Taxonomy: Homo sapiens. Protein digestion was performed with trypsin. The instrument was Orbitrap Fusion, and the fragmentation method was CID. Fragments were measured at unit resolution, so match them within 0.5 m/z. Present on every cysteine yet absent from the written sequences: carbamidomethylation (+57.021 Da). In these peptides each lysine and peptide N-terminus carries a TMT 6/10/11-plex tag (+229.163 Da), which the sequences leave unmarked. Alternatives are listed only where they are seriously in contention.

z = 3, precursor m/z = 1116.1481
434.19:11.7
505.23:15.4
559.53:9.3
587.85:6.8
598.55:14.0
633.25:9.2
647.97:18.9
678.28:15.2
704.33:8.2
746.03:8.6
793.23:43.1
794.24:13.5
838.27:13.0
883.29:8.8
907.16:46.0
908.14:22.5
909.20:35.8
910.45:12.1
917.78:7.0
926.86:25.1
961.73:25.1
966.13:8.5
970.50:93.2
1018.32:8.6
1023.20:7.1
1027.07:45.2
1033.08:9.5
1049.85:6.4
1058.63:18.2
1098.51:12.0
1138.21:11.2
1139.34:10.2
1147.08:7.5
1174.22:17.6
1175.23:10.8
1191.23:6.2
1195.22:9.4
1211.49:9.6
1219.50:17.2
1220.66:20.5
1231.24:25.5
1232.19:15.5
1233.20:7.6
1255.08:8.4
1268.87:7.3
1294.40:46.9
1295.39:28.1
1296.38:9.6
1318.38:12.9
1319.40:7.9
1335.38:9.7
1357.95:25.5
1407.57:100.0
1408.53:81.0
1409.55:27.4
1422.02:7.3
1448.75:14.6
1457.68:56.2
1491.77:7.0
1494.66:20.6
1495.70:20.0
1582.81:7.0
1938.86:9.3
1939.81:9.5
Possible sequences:
* TSM(+15.99)ICAGGDGVISSCN(+0.98)GDSGGPLNCQASDGR [high]
PTMs: oxidation on M3 and deamidation on N16; Molecular formula: C126[13C]4H213N40[15N]O54S4; Calculated mass: 3345.4169 Da; Mass error: +1.7 ppm; Organism: Homo sapiens; Neutral mass: 3345.422 Da; Stretches of unproven order: T1-I4, C15-N16, G17-D18, G21-L23, S28-R31
Labelled peaks:
434.19:11.7 <y4>
505.23:15.4 <y5>
559.53:9.3 <?>
587.85:6.8 <y11 2+>
598.55:14.0 <?>
633.25:9.2 <y6>
647.97:18.9 <?>
678.28:15.2 <b4>
704.33:8.2 <b12 2+>
746.03:8.6 <y15 2+>
793.23:43.1 <y7>
794.24:13.5 <y7 isotope>
838.27:13.0 <b5>
883.29:8.8 <y17 2+>
907.16:46.0 <y8>
908.14:22.5 <y8 isotope>
909.20:35.8 <b6>
910.45:12.1 <?>
917.78:7.0 <y18-H2O 2+>
926.86:25.1 <y18 2+>
961.73:25.1 <?>
966.13:8.5 <b7>
970.50:93.2 <y19 2+>
1018.32:8.6 <?>
1023.20:7.1 <b8>
1027.07:45.2 <y20 2+>
1033.08:9.5 <?>
1049.85:6.4 <?>
1058.63:18.2 <b19 2+>
1098.51:12.0 <?>
1138.21:11.2 <b9>
1139.34:10.2 <?>
1147.08:7.5 <?>
1174.22:17.6 <y11>
1175.23:10.8 <y11 isotope>
1191.23:6.2 <y24 2+>
1195.22:9.4 <b10>
1211.49:9.6 <b23-H2O 2+>
1219.50:17.2 <y25 2+>
1220.66:20.5 <b23 2+>
1231.24:25.5 <y12>
1232.19:15.5 <y12 isotope>
1233.20:7.6 <?>
1255.08:8.4 <y26 2+>
1268.87:7.3 <?>
1294.40:46.9 <b11>
1295.39:28.1 <b11 isotope>
1296.38:9.6 <?>
1318.38:12.9 <y13>
1319.40:7.9 <y13 isotope>
1335.38:9.7 <y27 2+>
1357.95:25.5 <b25 2+>
1407.57:100.0 <b12>
1408.53:81.0 <b12 isotope>
1409.55:27.4 <?>
1422.02:7.3 <b26 2+>
1448.75:14.6 <?>
1457.68:56.2 <?>
1491.77:7.0 <?>
1494.66:20.6 <b13>
1495.70:20.0 <b13 isotope>
1582.81:7.0 <?>
1938.86:9.3 <?>
1939.81:9.5 <?>